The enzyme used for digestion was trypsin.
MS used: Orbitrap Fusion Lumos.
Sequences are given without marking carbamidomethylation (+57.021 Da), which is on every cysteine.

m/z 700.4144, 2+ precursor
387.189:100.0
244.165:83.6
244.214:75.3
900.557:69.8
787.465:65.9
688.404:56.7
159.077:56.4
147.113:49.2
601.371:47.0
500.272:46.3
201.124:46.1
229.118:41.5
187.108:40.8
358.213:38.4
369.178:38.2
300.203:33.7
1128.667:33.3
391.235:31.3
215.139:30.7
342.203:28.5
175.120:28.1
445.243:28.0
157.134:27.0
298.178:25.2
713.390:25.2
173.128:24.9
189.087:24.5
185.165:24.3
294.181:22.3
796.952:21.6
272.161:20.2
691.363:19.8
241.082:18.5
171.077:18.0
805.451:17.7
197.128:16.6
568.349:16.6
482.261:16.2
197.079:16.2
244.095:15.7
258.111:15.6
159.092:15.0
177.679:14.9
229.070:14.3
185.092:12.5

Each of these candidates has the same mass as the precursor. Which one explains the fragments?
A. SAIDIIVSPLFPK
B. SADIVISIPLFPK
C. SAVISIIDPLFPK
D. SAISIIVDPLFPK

Option A.

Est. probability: 0.99
Peak assignments:
mz,ion
147.113,y1
159.077,b2
185.092,int(SP)
187.108,int(VS)
201.124,int(ID-CO)
229.118,int(ID)
244.165,y2
272.161,b3
298.178,int(SPL)
342.203,int(IDI)
358.213,int(PLF)
369.178,b4-H2O
387.189,b4
391.235,y3
445.243,int(SPLF)
482.261,b5-H2O
500.272,b5
601.371,y5
688.404,y6
787.465,y7
900.557,y8
1128.667,y10